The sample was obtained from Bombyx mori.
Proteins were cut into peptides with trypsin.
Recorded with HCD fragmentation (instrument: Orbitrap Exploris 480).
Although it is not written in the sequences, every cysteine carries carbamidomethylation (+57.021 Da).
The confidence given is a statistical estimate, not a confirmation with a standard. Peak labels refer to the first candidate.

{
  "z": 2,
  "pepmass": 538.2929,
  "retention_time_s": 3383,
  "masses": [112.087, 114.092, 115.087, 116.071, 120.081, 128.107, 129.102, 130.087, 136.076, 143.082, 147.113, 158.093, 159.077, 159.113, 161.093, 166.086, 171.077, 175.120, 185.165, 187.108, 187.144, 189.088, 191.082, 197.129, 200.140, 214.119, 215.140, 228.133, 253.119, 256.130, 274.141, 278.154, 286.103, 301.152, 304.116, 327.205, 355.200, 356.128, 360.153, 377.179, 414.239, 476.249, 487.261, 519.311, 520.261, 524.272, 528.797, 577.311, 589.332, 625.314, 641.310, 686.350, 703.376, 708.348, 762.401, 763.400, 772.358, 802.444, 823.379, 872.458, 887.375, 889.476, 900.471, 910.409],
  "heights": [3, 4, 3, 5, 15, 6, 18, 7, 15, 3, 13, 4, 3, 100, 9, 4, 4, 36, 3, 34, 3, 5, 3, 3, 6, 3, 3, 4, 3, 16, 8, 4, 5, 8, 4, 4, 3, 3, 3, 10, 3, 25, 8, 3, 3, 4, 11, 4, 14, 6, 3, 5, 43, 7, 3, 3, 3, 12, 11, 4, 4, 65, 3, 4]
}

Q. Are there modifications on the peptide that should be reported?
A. None to report.

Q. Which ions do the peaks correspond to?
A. 175.120 y1; 377.179 y3; 476.249 y4; 589.332 y5; 703.376 y6; 802.444 y7; 889.476 y8; 187.108 b2; 274.141 b3; 158.093 y1-NH3; 360.153 y3-NH3; 686.350 y6-NH3; 872.458 y8-NH3; 256.130 b3-H2O; 355.200 b4-H2O; 159.113 a2; 200.140 int NI-CO; 214.119 int VN; 228.133 int NI; 301.152 int SVN; 327.205 int VNI; 414.239 int SVNI; 112.087 Imm-R-NH3

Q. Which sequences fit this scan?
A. SVSVNIVSDR (0.99)